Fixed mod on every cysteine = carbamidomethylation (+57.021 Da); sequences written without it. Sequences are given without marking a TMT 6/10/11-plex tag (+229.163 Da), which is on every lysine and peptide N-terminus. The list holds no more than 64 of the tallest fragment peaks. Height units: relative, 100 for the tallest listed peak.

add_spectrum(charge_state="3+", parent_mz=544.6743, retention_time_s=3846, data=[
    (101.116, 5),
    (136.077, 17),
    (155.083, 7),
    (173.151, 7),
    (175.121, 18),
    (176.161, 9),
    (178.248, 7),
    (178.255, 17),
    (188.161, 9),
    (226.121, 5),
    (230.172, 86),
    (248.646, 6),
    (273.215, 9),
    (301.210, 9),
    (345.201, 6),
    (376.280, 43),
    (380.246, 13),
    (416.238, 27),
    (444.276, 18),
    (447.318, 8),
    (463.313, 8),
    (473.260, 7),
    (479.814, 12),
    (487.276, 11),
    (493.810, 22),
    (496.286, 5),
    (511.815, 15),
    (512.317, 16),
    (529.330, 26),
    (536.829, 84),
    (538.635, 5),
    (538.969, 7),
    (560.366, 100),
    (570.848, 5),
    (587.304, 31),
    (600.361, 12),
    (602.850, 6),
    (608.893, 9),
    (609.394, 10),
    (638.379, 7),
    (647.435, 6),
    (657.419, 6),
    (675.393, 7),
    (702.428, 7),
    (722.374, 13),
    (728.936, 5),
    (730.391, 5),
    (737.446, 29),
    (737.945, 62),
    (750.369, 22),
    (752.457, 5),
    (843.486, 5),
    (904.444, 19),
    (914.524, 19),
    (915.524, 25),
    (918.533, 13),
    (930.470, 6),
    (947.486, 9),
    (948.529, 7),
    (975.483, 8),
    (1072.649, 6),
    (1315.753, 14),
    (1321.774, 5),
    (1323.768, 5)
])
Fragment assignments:
  230.172 whole tag
  273.215 a1
  301.210 b1
  376.280 y1
  416.238 b2
  463.313 y2
  487.276 b3
  536.829 b6^2
  560.366 y3
  600.361 b4
  608.893 y7^2
  609.394 y7^2+i
  657.419 int. DAIK
  675.393 y4
  1072.649 b6
First choice: ADAIKDPSK
Assignment confidence: secure
PTMs: only the fixed ones; Mass error: +9.1 ppm; Explained intensity: 41%; Backbone bonds with an ion: 8 of 8; Protein's organism: Desulfitobacterium hafniense; Specificity: one end was not made by the enzyme; Order taken from the database: none

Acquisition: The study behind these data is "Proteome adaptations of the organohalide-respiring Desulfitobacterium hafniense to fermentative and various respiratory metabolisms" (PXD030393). Sample: Desulfitobacterium hafniense DCB-2. Sample details: strain: DCB-2; material: cells; extract: OFF-Gel peptide fraction; fraction: 06. Digestion: trypsin. For these measurements the instrument was Orbitrap Fusion Lumos and fragmentation was done by HCD.